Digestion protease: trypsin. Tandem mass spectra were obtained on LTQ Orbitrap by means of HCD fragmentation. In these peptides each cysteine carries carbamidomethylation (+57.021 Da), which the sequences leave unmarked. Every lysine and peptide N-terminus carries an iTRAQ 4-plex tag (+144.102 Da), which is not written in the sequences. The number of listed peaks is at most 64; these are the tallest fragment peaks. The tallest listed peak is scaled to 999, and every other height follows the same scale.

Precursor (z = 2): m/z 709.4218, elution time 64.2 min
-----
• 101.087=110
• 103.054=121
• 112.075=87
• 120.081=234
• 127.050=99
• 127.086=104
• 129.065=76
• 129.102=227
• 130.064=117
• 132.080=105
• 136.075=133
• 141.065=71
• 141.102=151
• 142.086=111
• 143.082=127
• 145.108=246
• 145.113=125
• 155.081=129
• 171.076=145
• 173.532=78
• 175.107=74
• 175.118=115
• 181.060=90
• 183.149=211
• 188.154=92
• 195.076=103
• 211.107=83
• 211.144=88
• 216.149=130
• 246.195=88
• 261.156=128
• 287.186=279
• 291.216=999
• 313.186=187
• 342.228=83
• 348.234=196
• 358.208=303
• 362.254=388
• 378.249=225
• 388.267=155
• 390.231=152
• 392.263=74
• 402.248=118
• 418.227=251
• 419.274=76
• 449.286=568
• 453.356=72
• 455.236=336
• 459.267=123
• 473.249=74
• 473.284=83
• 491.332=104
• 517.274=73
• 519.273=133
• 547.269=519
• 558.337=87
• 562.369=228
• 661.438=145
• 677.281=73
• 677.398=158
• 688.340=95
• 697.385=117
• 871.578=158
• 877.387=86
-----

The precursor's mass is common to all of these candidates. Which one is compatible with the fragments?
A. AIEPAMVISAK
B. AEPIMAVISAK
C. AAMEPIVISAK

Option C, AAMEPIVISAK. Matched ions (b and y): 6 for A, 6 for B and 10 for C.

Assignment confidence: confident
Peaks accounted for:
m/z 188.154: a1
m/z 216.149: b1
m/z 287.186: b2
m/z 291.216: y1
m/z 362.254: y2
m/z 390.231: a3
m/z 418.227: b3
m/z 449.286: y3
m/z 519.273: a4
m/z 547.269: b4
m/z 562.369: y4
m/z 661.438: y5
m/z 871.578: y7